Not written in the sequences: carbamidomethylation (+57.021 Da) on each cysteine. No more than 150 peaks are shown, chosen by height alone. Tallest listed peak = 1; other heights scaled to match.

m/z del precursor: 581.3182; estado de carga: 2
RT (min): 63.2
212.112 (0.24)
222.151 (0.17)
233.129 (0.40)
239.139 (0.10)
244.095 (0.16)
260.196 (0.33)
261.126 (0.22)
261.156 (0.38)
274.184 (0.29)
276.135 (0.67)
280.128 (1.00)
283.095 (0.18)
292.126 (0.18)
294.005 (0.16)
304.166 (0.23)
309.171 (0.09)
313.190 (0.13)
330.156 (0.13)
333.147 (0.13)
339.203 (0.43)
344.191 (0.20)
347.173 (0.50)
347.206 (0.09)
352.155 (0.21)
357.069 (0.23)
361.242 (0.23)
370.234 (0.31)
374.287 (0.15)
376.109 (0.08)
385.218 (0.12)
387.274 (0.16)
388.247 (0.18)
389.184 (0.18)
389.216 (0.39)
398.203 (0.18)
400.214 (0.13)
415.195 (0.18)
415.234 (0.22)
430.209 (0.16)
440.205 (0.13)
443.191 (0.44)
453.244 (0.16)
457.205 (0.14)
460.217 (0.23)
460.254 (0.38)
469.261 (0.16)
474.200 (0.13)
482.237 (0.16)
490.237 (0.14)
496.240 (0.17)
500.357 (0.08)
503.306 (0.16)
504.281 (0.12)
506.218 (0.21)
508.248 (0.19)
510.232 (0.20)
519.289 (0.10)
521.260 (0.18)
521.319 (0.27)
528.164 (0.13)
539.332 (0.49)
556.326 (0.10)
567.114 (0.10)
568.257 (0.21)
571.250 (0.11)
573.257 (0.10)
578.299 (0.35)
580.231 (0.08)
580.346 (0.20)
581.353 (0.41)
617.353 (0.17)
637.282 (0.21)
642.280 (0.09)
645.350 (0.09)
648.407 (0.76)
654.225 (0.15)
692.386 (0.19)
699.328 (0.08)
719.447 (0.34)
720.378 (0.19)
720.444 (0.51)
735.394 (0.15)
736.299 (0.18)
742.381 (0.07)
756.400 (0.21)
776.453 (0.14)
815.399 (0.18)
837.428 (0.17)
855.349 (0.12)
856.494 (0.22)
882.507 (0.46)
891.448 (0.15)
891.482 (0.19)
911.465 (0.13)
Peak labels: 260.196 -> y2, 280.128 -> b3, 415.195 -> a4, 443.191 -> b4, 571.250 -> b6, 642.280 -> b7, 648.407 -> y6, 719.447 -> y7, 882.507 -> y8
Candidate peptides:
#1 (pyro)-QAPYAGAFLLK - 99%
Modifications: cyclisation to pyroglutamate on the N-terminus; Molecular formula: C57H84N12O14; Monoisotopic mass: 1160.6230 Da; Precursor mass error: -1.0 ppm; Matched intensity: 18%; Backbone bonds with an ion: 6 of 10; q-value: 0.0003; Measured neutral mass: 1160.622 Da

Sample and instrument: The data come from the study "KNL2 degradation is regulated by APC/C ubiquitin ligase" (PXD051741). Organism: Arabidopsis thaliana. Recorded for this sample: extract: IgG bead affinity purification, in-gel tryptic digest. enzyme=trypsin. For these measurements the instrument was maXis.